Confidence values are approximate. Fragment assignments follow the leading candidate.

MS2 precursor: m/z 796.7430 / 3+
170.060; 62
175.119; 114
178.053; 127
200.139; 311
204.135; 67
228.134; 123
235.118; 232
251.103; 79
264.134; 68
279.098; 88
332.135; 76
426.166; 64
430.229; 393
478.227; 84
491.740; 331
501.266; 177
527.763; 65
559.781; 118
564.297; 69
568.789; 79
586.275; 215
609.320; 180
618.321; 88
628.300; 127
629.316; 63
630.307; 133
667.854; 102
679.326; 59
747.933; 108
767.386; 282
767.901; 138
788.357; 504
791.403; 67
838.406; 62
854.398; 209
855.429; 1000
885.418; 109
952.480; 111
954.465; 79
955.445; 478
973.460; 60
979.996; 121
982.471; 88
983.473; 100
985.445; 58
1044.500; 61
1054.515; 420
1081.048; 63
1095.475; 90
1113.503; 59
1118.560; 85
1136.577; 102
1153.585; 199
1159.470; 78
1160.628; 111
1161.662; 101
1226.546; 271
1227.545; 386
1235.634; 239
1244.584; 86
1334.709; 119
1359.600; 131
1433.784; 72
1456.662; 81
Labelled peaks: y4 at 430.23, y5 +A at 501.27, y6 +Q[Deamidated] at 630.31, y8 +SH at 854.40, y9 +T at 955.45, y9++ at 478.23, y10 +V at 1054.52, y10++ at 527.76, y11 +V at 1153.59, y20++ at 1081.05, b2 +NI at 228.13, b7 at 855.43, b8 +P at 952.48, b10 +PS at 1136.58, b10++ at 568.79, b11 +V at 1235.63, b11++ at 618.32, b12 +V at 1334.71, b12++ at 667.85, b13 +V at 1433.78, b18++ at 980.00, b7-NH3 at 838.41, b10-H2O at 1118.56, b10-H2O++ at 559.78, b11-H2O++ at 609.32, a2 at 200.14
Peptide candidates:
* NILDRQDPPSVVVTSHQ[Deamidated]APGEK [0.98]
Calculated monoisotopic mass: 2387.2081 Da
Share of listed intensity explained: 51%
Bond coverage: 11 of 21
Source protein: Zinc-alpha-2-glycoprotein (AZGP1, P25311)
Neutral mass: 2387.207 Da
Order not fixed by the main ion series: N1-I2, L3-D7, P9-S10, S15-H16, P19-K22

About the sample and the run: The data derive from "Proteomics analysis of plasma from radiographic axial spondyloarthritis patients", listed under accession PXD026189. Organism(s): Homo sapiens. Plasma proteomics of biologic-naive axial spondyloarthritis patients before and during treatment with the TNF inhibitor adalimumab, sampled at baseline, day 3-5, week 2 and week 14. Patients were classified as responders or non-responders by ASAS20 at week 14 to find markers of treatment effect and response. Enzyme: trypsin. Instrument | Q Exactive HF.